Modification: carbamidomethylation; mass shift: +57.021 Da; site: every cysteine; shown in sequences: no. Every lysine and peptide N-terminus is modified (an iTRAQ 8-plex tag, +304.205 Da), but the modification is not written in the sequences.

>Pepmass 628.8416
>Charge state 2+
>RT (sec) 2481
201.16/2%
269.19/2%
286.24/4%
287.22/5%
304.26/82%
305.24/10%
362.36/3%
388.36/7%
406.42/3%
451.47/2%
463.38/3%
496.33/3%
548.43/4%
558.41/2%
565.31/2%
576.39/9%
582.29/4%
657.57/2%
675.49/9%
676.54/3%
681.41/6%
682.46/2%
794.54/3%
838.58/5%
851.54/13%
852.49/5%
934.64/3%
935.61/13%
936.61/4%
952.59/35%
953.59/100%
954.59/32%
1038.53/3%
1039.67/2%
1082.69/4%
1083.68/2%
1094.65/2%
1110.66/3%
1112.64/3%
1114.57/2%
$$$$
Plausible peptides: {"TGLVYDER": "99%"}
Monoisotopic mass: 1255.6715 Da
Precursor error: -2.3 ppm
Matched intensity: 79%
Backbone bonds with an ion: 7 of 7
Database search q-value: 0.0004
Protein: Protein deacetylase HDAC6 (Hdac6, A0A8I6GM68)
Annotated peaks: 953.59 b6; 304.26 y2; 954.59 b6 13C; 851.54 y7; 935.61 b6-H2O; 576.39 b3; 675.49 b4; 681.41 y5; 287.22 y2-NH3; 852.49 y7 13C; 838.58 b5; 286.24 y2-H2O; 1082.69 b7; 548.43 a3; 582.29 y4; 463.38 b2; 676.54 b4 13C; 794.54 y6; 406.42 b1; 565.31 y4-NH3; 657.57 b4-H2O; 558.41 b3-H2O; 1083.68 b7 13C; 682.46 y5 13C

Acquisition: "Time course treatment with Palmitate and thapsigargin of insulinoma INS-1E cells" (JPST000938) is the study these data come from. Taxonomy: Rattus rattus. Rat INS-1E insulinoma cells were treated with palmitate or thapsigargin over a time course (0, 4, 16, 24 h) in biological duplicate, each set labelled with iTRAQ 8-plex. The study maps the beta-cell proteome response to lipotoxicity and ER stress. Sample conditions: material: INS-1E insulinoma cells; strain: INS-1E. Peptides were generated by digestion with trypsin. Setup: LTQ Orbitrap Velos, CID. The fragment scans are low resolution (about ±0.5 m/z).